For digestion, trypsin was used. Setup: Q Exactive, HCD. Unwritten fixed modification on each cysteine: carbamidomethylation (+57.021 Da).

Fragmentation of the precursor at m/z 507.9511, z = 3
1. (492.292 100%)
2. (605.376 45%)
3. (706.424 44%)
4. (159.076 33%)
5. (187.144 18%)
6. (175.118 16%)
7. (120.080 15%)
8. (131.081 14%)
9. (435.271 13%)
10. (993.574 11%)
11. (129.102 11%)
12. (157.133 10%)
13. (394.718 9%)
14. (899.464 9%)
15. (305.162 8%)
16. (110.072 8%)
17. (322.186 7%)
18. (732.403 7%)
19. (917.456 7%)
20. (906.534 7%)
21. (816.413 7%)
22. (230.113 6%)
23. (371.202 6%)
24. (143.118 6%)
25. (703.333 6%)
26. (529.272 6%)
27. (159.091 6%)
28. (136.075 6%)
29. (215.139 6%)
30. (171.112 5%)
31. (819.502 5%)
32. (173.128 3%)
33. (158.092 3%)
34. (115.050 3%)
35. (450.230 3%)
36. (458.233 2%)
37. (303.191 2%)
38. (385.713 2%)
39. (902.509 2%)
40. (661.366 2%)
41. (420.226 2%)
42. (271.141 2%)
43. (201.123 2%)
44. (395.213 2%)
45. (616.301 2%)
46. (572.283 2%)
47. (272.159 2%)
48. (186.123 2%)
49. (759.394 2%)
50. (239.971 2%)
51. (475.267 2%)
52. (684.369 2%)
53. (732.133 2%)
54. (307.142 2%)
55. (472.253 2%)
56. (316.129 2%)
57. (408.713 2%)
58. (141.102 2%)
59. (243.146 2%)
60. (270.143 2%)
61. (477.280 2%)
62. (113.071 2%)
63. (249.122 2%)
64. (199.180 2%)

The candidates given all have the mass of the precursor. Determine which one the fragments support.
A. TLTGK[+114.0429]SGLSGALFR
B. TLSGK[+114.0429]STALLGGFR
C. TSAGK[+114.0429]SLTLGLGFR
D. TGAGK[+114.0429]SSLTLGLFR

D, peptide TGAGK[+114.0429]SSLTLGLFR. Ion types: b and y; matched: 5 for A, 4 for B, 4 for C and 18 for D.

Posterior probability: 99%
Ion assignments: y(4) = 492.292; y(5) = 605.376; y(6) = 706.424; b(2) = 159.076; internal LT-CO = 187.144; y(1) = 175.118; immonium F = 120.080; a(2) = 131.081; y(3) = 435.271; y(9) = 993.574; b(9)-H2O = 899.464; y(2)-NH3 = 305.162; y(2) = 322.186; b(9) = 917.456; y(8) = 906.534; b(8) = 816.413; b(3) = 230.113; internal AGK[+114.0429] = 371.202; internal LG-CO = 143.118; b(7) = 703.333; b(5) = 529.272; internal LT = 215.139; internal LG = 171.112; y(7) = 819.502; internal SL-CO = 173.128; y(1)-NH3 = 158.092; b(9)-H2O++ = 450.230; internal AGK[+114.0429]S = 458.233; y(5)++ = 303.191; internal SL = 201.123; b(6) = 616.301; internal TLG = 272.159; y(4)-NH3 = 475.267; b(8)++ = 408.713